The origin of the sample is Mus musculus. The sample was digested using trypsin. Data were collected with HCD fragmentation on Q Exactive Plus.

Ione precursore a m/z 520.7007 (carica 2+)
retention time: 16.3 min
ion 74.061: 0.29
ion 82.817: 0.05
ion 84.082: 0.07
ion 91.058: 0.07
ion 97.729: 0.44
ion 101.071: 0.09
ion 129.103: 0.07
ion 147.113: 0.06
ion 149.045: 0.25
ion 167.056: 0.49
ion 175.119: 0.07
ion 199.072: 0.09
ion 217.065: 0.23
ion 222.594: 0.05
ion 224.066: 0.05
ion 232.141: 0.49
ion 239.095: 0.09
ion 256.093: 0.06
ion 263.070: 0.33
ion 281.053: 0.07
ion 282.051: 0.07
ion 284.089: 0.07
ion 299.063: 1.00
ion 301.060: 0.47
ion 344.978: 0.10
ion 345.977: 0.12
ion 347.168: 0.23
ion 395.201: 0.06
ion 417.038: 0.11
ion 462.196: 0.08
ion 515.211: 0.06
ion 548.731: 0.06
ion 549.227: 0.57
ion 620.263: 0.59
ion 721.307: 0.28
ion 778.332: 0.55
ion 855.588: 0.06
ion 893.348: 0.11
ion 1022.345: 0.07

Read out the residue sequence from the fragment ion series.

For the precursor at m/z 520.7007 in charge state 2+, the neutral mass is 1039.387 Da.

y ions read from the C-terminal end; the starting point is water plus a proton (19.018):
y1 175.119: +156.101 = R
y2 232.141: +57.022 = G
y3 347.168: +115.027 = D
y4 462.196: +115.028 = D
y5 549.227: +87.031 = S
y6 620.263: +71.036 = A
y7 721.307: +101.044 = T
y8 778.332: +57.025 = G
Delta mass, final y ion to intact peptide (MH+): 262.06 = a gap that fits D + M(+15.99), or M + M (order open)

Combined: <262.06>GTASDDGR. These steps give only the mass of each gap.

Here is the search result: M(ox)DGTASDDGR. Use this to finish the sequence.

262.06: M(ox)D, 262.062 by calculation
Calculated mass 1039.388 Da; observed 1039.387 Da.

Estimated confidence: 99%
Peaks accounted for: 175.119 y1, 232.141 y2, 347.168 y3, 462.196 y4, 549.227 y5, 620.263 y6, 721.307 y7, 778.332 y8, 263.070 b2, 199.072 b2-CH4SO, 256.093 b3-CH4SO, 515.211 b6-CH4SO, 74.061 imm T